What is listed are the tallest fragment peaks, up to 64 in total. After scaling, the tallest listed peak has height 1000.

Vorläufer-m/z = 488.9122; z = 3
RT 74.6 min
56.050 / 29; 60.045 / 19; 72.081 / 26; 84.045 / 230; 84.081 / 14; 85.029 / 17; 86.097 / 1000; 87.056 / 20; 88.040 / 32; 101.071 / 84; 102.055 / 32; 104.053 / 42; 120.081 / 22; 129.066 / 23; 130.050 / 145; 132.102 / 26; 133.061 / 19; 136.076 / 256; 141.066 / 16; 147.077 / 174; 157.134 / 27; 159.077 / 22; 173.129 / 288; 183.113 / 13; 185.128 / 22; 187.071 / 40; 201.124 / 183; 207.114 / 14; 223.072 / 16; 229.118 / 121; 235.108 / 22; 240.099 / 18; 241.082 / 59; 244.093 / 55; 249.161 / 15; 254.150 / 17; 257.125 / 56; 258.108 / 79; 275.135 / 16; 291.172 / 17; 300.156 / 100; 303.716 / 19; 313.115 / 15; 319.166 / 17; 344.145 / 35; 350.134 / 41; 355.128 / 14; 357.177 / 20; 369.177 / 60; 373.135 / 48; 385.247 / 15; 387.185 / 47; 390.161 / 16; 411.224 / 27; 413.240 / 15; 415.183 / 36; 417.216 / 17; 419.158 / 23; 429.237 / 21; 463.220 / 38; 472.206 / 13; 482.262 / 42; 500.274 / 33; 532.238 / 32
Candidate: SLIDAYLADLDQQ
Chance of being right: 99%
Other contenders: none
PTMs: none
Chemical formula: C64H101N15O24
Mass error: +0.3 ppm
Backbone bonds with an ion: 6 of 12
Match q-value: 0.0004
Protein: ATP synthase subunit b (atpF, A0A3F3H4D5)
Protein positions: 157-169
Organism: Fructobacillus tropaeoli
Neutral mass: 1463.715 Da
Order not fixed by the main ion series: S1-L2, I3-D4, Y6-L10
Explained peaks:
m/z 147.08: y1
m/z 275.14: y2
m/z 390.16: y3
m/z 201.12: b2
m/z 429.24: b4
m/z 500.27: b5
m/z 129.07: y1-H2O
m/z 130.05: y1-NH3
m/z 257.13: y2-H2O
m/z 258.11: y2-NH3
m/z 373.14: y3-NH3
m/z 183.11: b2-H2O
m/z 411.22: b4-H2O
m/z 482.26: b5-H2O
m/z 60.05: a1
m/z 173.13: a2
m/z 157.13: int LA-CO
m/z 159.08: int DA-CO
m/z 185.13: int LA
m/z 187.07: int DA
m/z 207.11: int AY-CO
m/z 229.12: int ID
m/z 235.11: int AY
m/z 244.09: int DQ
m/z 300.16: int IDA
m/z 344.15: int DLD
m/z 350.13: int DAY
m/z 357.18: int LDQ
m/z 413.24: int LIDA
m/z 415.18: int ADLD
m/z 463.22: int IDAY
m/z 472.21: int DLDQ
m/z 84.05: imm(Q-NH3)
m/z 86.10: imm(L/I)
m/z 88.04: imm(D)
m/z 101.07: imm(Q)
m/z 136.08: imm(Y)

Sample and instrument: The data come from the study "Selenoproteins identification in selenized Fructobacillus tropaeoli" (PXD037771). Sample from Fructobacillus tropaeoli. Sample details: strain: CRL 2034; material: cell-free extract; medium: MRSf; time: 24 h growth; extract: size-exclusion chromatography selenium peak fraction, trypsin digest. Proteolysis: trypsin. Spectra from Q Exactive HF, fragmentation method HCD.